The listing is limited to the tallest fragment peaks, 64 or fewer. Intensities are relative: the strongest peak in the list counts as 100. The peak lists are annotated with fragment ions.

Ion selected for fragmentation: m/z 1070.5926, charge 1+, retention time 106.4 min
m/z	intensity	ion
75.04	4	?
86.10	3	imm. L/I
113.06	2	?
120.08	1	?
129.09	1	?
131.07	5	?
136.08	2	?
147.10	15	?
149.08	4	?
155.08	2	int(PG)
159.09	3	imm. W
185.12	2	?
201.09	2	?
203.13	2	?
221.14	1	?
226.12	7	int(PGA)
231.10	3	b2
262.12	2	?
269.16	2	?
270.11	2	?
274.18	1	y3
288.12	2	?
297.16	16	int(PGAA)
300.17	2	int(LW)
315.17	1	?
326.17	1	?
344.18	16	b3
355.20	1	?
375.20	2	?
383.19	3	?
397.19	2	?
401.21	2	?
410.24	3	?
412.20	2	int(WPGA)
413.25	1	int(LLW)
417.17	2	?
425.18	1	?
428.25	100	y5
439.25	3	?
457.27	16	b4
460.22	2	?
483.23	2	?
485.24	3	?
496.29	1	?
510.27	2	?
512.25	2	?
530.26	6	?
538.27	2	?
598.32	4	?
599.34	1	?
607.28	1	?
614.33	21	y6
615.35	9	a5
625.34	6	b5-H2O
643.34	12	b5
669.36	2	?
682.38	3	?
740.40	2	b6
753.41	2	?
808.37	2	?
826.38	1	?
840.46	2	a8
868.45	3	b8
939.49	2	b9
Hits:
1. TELLWPGAAL (99%)
Modifications: none; Formula: C51H79N11O14; Calculated monoisotopic mass: 1069.5808 Da; Error: +4.2 ppm; Bond coverage: 8 of 9; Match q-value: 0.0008; Precursor neutral mass: 1069.585 Da

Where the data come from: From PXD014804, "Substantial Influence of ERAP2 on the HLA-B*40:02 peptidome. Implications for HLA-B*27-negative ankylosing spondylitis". Organism: Homo sapiens. The sample: strain: HMy2.C1R transfected with HLA-B*40:02; material: B lymphoblastoid cells; extract: HLA class I-bound peptides (W6/32 immunoaffinity, acid elution). No protease was used to prepare these peptides. Fragmentation: HCD; instrument: Q Exactive.